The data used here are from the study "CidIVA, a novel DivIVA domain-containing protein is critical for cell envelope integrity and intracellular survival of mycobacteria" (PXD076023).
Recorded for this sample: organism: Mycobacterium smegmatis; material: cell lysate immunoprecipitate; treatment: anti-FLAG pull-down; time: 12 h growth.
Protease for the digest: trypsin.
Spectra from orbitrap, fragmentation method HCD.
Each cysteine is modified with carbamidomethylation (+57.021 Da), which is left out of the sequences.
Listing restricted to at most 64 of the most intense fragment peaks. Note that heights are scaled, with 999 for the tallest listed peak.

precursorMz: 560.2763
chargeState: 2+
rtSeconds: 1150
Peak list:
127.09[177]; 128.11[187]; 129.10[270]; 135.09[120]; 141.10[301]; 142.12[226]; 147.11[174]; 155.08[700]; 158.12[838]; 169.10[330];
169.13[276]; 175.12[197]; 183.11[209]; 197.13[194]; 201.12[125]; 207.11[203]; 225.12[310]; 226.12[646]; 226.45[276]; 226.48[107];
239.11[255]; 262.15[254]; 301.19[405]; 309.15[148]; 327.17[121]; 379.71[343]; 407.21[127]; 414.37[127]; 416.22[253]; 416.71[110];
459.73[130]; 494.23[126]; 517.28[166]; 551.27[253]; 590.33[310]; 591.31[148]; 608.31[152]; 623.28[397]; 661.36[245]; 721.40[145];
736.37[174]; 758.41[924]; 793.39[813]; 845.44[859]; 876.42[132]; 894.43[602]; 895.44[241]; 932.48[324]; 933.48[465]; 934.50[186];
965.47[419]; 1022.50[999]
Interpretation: PGATGLESTMR - 0.99
Elemental formula: C45H78N14O17S
Calculated monoisotopic mass: 1118.5390 Da
Bond coverage: 9 of 10
Neutral mass: 1118.538 Da
Labelled peaks: y10 1022.50 | y7 793.39 | b2 155.08 | b3 226.12 | y8 894.43 | y9 965.47 | y5 623.28 | p-H2O 2+ 551.27 | y1 175.12 | a2 127.09 | y6 736.37 | b7-H2O 608.31 | b4-H2O 309.15 | y8-H2O 876.42 | y3 407.21 | y4 494.23 | b4 327.17